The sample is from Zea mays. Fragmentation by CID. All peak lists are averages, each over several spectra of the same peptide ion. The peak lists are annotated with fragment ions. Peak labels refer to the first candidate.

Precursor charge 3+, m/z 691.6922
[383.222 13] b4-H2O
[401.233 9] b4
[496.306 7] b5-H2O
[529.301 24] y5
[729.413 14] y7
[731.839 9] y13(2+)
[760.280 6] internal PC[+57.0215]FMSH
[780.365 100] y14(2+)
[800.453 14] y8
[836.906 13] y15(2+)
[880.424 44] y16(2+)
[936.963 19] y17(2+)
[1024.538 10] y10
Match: SLISLPC[+57.0215]FMSHASIPASVR
Conf.: 99%
Modified residues: carbamidomethylation on C7; Formula: C91H149N25O26S2; Explained intensity: 100%; Residues whose order the peaks leave open: S1-L2, C7-M9, S10-H11, S13-I14, P15-R19